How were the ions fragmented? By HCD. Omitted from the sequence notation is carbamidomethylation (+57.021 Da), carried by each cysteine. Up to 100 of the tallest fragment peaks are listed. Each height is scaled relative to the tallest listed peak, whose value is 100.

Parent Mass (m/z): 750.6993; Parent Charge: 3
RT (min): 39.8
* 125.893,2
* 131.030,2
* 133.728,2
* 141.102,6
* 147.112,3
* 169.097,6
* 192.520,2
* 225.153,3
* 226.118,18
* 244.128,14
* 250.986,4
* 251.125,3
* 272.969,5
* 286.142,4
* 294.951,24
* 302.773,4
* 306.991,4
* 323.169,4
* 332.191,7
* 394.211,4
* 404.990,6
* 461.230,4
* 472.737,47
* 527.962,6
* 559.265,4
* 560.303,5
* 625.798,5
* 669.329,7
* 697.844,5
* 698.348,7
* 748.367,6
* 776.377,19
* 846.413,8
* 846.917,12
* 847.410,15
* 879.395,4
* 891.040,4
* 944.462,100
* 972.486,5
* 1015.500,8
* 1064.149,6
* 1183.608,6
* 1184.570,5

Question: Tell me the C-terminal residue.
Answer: That is lysine (K).

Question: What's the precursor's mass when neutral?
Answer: 2249.076 Da, obtained as 3 × (m/z − 1.00728).

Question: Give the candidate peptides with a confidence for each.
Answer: GSVLDSPAEGPGPAAPASEVEGQK (high)

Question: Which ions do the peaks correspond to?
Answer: 141.102: int PA-CO; 147.112: y_1; 169.097: int PA; 226.118: b_3-H2O; 244.128: b_3; 323.169: int PGPA; 332.191: y_3; 461.230: y_4; 472.737: y_9 2+; 559.265: b_6; 560.303: y_5; 669.329: y_14 2+; 697.844: y_15 2+; 698.348: y_15 2+ 13C; 776.377: y_7; 846.413: y_18 2+; 846.917: y_18 2+ 13C; 847.410: y_8; 944.462: y_9; 1015.500: y_10; 1183.608: y_12